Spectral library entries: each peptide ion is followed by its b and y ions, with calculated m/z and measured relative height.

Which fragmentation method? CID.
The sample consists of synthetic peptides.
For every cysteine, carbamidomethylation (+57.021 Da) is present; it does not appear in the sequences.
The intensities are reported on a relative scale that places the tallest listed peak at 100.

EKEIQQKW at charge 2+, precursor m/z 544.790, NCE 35
205.097 71 y1
250.639 8 b4++
258.145 17 b2
333.192 44 y2
351.700 8 y5++
387.187 25 b3
416.222 17 y6++
442.745 52 b7++
461.251 52 y3
480.269 90 y7++
500.271 21 b4
589.309 37 y4
628.330 19 b5
702.393 48 y5
756.389 23 b6
831.436 85 y6
884.484 100 b7

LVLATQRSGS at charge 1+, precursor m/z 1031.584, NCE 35
326.244 3 b3
397.281 5 b4
406.204 5 y4
498.329 8 b5
534.263 7 y5
626.387 4 b6
635.311 10 y6
706.348 9 y7
782.488 60 b7
819.432 6 y8
869.520 31 b8
918.500 3 y9
926.542 100 b9

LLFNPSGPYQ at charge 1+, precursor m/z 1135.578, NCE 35
407.193 9 y3
464.214 12 y4
488.287 2 b4
551.246 4 y5
585.340 2 b5
648.299 100 y6
672.372 6 b6
729.393 16 b7
762.342 28 y7
826.446 1 b8
909.410 14 y8
989.509 29 b9
1022.494 2 y9

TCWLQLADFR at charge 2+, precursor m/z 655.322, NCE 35
262.086 33 b2
322.187 51 y2
437.214 47 y3
448.165 31 b3
508.251 58 y4
524.782 11 y8++
561.249 28 b4
604.798 11 y9++
621.336 51 y5
689.308 14 b5
749.394 68 y6
802.392 25 b6
862.478 51 y7
873.429 25 b7
988.456 22 b8
1048.557 100 y8
1135.524 5 b9

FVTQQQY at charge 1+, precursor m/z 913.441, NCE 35
310.140 3 y2
348.192 4 b3
438.198 16 y3
476.250 9 b4
566.257 5 y4
604.309 55 b5
667.305 43 y5
732.367 100 b6
766.373 2 y6

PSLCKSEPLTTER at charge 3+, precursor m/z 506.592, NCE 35
175.119 12 y1
185.092 11 b2
253.632 2 y4++
298.176 3 b3
304.162 6 y2
310.174 1 y5++
337.171 2 b6++
358.701 65 y6++
401.692 31 b7++
405.209 19 y3
423.222 1 y7++
450.218 16 b8++
458.207 18 b4
466.738 2 y8++
530.785 8 y9++
557.284 5 b10++
586.302 12 b5
610.801 32 y10++
619.341 18 y5
667.343 66 y11++
672.329 7 b12++
673.334 5 b6
710.859 100 y12++
716.394 72 y6
802.376 31 b7
845.436 4 y7
932.468 10 y8
1012.513 1 b9
1060.563 2 y9

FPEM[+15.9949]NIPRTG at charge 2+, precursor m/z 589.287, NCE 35
245.128 6 b2
333.188 4 y3
374.171 8 b3
430.241 100 y4
467.227 3 y8++
501.247 8 b8++
515.753 100 y9++
521.206 7 b4
543.325 13 y5
551.771 5 b9++
635.249 5 b5
657.368 17 y6
748.333 24 b6
804.403 15 y7
845.386 1 b7
933.446 19 y8
1030.499 4 y9

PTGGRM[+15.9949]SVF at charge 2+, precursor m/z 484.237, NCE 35
166.086 13 y1
199.108 20 b2
265.155 4 y2
308.647 10 b6++
352.187 15 y3
401.697 100 b8++
435.711 10 y8++
469.252 6 b5
616.287 4 b6
703.319 6 b7
712.345 5 y6
769.366 71 y7
802.388 24 b8
870.414 27 y8